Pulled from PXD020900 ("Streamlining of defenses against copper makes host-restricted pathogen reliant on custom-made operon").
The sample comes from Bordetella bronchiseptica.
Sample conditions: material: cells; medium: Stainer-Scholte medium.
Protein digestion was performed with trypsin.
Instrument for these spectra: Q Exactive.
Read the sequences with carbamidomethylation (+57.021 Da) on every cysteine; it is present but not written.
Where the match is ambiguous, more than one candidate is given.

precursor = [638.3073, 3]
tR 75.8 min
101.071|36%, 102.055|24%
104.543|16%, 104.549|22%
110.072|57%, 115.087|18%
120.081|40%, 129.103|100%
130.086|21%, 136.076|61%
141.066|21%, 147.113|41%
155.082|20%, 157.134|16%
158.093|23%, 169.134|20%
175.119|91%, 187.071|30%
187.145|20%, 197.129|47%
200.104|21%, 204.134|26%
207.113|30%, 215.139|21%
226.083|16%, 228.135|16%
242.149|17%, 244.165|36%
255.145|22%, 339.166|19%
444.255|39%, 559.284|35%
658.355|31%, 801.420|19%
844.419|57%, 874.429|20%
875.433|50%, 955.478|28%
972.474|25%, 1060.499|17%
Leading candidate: QLNASNNQAQGEVDATPR, 0.90
PTMs: none | Formula: C76H125N27O31 | Monoisotopic mass: 1911.9035 Da | Precursor mass error: -1.8 ppm | Explained intensity: 33% | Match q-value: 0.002 | From protein: N-acetyltransferase YedL (L490_3623, A0ABR4RMM7) | Organism: Bordetella bronchiseptica | Precursor neutral mass: 1911.900 Da | Specificity: one end was not made by the enzyme | Stretches of unproven order: Q1-L2, N3-A9, G11-E12, A15-P17
Interpreted peaks:
101.071|36% a(1), 102.055|24% immonium E
104.543|16% unknown, 104.549|22% unknown
110.072|57% unknown, 115.087|18% unknown
120.081|40% unknown, 129.103|100% unknown
130.086|21% unknown, 136.076|61% unknown
141.066|21% unknown, 147.113|41% unknown
155.082|20% unknown, 157.134|16% unknown
158.093|23% y(1)-NH3, 169.134|20% unknown
175.119|91% y(1), 187.071|30% unknown
187.145|20% unknown, 197.129|47% unknown
200.104|21% unknown, 204.134|26% unknown
207.113|30% unknown, 215.139|21% unknown
226.083|16% unknown, 228.135|16% unknown
242.149|17% b(2), 244.165|36% unknown
255.145|22% y(2)-NH3, 339.166|19% b(3)-NH3
444.255|39% y(4), 559.284|35% y(5)
658.355|31% y(6), 801.420|19% unknown
844.419|57% y(8), 874.429|20% unknown
875.433|50% unknown, 955.478|28% unknown
972.474|25% y(9), 1060.499|17% unknown